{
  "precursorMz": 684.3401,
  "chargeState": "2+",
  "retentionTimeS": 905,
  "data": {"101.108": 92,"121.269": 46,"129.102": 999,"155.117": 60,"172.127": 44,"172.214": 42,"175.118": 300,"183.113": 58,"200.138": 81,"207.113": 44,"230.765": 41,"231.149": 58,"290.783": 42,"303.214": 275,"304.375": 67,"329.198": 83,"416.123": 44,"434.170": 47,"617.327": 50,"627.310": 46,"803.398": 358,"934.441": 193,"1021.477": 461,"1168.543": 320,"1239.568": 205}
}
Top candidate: KAFSMGEANEKR - 99%
Calculated mass: 1366.6663 Da; Share of listed intensity explained: 61%; Cleavages seen: 8 of 11; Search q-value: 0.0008; Measured neutral mass: 1366.666 Da; Order not fixed by the main ion series: G6-E7, A8-E10
Peak labels: y9 = 1021.477, y7 = 803.398, y10 = 1168.543, y1 = 175.118, y2 = 303.214, y11 = 1239.568, y8 = 934.441, a1 = 101.108, b3-H2O = 329.198, b2 = 200.138, b2-NH3 = 183.113, y5 = 617.327

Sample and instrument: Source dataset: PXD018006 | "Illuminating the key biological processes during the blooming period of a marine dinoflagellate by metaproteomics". Species of origin: Prorocentrum donghaiense. Metaproteomic comparison of field-collected cells of the bloom-forming marine dinoflagellate Prorocentrum donghaiense at non-bloom, mid-bloom and late-bloom stages, asking how high biomass growth is sustained under low CO2 and inorganic nutrients. The deposited runs appear to be high-pH fractions of peptide samples. The sample: material: cells (field phytoplankton); setting: coastal sea, dinoflagellate bloom area; extract: tryptic peptides, high-pH reversed-phase fraction. Cleaved with trypsin. How were the spectra acquired? On Q Exactive HF, using HCD.